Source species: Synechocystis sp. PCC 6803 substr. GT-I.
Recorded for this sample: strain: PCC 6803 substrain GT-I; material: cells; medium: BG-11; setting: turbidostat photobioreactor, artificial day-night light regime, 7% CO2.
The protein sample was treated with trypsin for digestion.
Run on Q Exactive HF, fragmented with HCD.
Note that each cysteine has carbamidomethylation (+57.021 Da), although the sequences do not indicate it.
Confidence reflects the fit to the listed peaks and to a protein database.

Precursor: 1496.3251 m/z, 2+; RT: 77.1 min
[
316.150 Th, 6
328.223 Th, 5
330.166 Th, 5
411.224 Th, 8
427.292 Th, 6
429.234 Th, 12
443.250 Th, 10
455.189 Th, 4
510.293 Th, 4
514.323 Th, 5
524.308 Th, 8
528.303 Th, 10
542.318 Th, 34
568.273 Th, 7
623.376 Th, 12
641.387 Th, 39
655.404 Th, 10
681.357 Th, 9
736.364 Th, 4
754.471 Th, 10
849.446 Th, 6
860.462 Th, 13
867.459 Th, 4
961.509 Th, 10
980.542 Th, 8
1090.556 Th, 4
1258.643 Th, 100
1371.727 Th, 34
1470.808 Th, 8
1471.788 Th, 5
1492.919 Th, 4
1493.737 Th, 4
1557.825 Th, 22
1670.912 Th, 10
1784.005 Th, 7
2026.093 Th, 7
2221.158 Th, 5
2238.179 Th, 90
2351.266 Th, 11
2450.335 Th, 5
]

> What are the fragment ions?
860.46 y7; 961.51 y8 +T; 1090.56 y9 +E; 1258.64 y11 +PA; 1371.73 y12 +I; 1470.81 y13 +V; 1557.83 y14 +S; 1670.91 y15 +L; 1784.01 y16 +L; 2026.09 y18 +NQ; 2238.18 y20 +PN[Deamidated]; 2351.27 y21 +I; 2450.34 y22 +V; 316.15 b3 +VDT; 429.23 b4 +L; 542.32 b5 +I; 641.39 b6 +V; 754.47 b7 +I; 2221.16 y20-NH3; 411.22 b4-H2O; 524.31 b5-H2O; 623.38 b6-H2O; 514.32 a5; 328.22 internal-TLI; 330.17 internal-DTL; 427.29 internal-TLIV; 443.25 internal-DTLI; 455.19 internal-PN[Deamidated]NQ; 568.27 internal-PN[Deamidated]NQL; 681.36 internal-PN[Deamidated]NQLL

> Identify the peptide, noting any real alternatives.
VDTLIVIPN[Deamidated]NQLLSVIPAETPLQEAFR
Probability correct: 85%
Close rivals: VDTLIVIPNN[Deamidated]QLLSVIPAETPLQEAFR, probability 10%
The peaks do not settle the modification site.

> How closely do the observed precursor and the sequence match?
Calculation gives m/z 1496.3237, hence an error of +0.9 ppm.

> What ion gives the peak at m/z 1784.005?
The m/z 1784.005 peak is y16, meaning the last 16 residues (LLSVIPAETPLQEAFR), charge 1+.

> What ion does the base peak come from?
That peak, m/z 1258.643, is y11: the last 11 residues (PAETPLQEAFR), charge 1+.

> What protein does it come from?
Cell division protein FtsZ (ftsZ, P73456), residues 213 to 239.